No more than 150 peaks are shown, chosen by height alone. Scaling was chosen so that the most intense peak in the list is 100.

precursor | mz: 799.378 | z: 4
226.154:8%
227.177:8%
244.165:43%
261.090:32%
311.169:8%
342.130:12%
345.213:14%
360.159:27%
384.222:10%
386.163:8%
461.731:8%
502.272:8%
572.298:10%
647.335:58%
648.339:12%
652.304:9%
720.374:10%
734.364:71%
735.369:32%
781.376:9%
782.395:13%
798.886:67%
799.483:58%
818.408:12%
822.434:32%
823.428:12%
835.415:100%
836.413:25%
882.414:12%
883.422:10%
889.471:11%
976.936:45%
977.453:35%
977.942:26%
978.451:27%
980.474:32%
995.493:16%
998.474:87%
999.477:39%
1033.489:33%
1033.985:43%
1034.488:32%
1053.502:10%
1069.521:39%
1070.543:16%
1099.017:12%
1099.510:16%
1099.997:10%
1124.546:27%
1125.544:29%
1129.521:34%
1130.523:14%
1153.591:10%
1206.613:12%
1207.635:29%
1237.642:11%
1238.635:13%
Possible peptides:
#1 AKDEVELHFPKPEDPAC[Methylthio]IMYTSGSTGTPK - very likely, 90%
Elemental formula: C139H216N34O46S3
Bond coverage: 11 of 28
Protein match: Long-chain-fatty-acid--CoA ligase 4 (FAA4, P47912)
Protein positions: 250-278
Organism: Saccharomyces cerevisiae
Observed mass: 3193.483 Da
Identified fragments:
| m/z | ion |
|---|---|
| 244.165 | y2 |
| 345.213 | y3 |
| 647.335 | y7 |
| 734.364 | y8 |
| 835.415 | y9 |
| 998.474 | y10 |
| 1129.521 | y11 |
| 461.731 | b8^2+ |
| 1069.521 | b9 |
| 818.408 | b14^2+ |
| 976.936 | b17^2+ |
| 1033.489 | b18^2+ |
| 1099.017 | b19^2+ |
| 226.154 | y2-H2O |
| 384.222 | y4-H2O |
| 572.298 | y6-H2O |
| 980.474 | y10-H2O |
| 342.130 | int(PED) |
| 648.339 | y7 isotope |
| 735.369 | y8 isotope |
| 836.413 | y9 isotope |
| 999.477 | y10 isotope |
| 1033.985 | b18^2+ isotope |
| 1034.488 | b18^2+ 2nd isotope |
| 1099.510 | b19^2+ isotope |
| 1130.523 | y11 isotope |

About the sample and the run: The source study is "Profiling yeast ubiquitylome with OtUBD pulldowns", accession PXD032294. The material is from Saccharomyces cerevisiae. Sample details: material: whole cell lysate, affinity pulldown eluate; medium: YPD; time: mid-exponential phase. The digest was prepared with trypsin. Source instrument: Q Exactive.